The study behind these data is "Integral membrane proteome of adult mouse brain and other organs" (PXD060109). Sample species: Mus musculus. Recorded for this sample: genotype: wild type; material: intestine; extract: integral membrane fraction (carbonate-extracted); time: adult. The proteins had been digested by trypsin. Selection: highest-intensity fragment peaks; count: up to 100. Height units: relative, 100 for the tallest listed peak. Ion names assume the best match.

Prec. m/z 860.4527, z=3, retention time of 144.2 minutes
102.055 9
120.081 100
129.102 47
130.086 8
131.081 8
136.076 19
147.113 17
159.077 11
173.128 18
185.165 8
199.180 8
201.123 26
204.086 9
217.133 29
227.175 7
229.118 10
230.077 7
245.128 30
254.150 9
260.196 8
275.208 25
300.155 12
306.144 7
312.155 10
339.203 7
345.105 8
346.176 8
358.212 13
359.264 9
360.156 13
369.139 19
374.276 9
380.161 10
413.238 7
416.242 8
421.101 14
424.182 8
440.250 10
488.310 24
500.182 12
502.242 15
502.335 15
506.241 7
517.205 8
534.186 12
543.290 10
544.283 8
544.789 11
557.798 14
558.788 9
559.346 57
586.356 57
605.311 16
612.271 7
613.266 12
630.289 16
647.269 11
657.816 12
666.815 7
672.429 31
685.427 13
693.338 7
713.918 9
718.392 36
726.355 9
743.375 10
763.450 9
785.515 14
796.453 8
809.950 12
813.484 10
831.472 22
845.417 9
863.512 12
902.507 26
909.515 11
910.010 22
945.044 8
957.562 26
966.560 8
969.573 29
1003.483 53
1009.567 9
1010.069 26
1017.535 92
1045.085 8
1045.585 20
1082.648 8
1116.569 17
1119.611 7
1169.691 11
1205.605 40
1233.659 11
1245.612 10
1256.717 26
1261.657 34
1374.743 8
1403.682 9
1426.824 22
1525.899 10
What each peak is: {"147.113": "y1", "260.196": "y2", "359.264": "y3", "488.310": "y4", "559.346": "y5", "672.429": "y6", "785.515": "y7", "957.562": "y9", "1205.605": "y11", "506.241": "b4", "605.311": "b5", "718.392": "b6", "831.472": "b7", "416.242": "b7^2+", "902.507": "b8", "1017.535": "b9", "557.798": "b10^2+", "1261.657": "b11", "1374.743": "b12", "129.102": "y1-H2O", "130.086": "y1-NH3", "1233.659": "a11", "300.155": "int(LAD)", "358.212": "int(PFI)", "360.156": "int(DPF)", "413.238": "int(ILAD)", "421.101": "int(PC(triox)GD)", "534.186": "int(PC(triox)GDL)", "647.269": "int(PC(triox)GDLL)", "102.055": "immonium E", "120.081": "immonium F"}
Shortlist:
#1 SRFDVILADPFIPC(triox)GDLLAEVLK - probable, 90%
Calculated monoisotopic mass: 2578.3353 Da
Error: +0.4 ppm
Explained intensity: 44%
Protein match: UDP-glucuronosyltransferase (Ugt2b34, Q8K154)
Residues: 146-168
Species: Mus musculus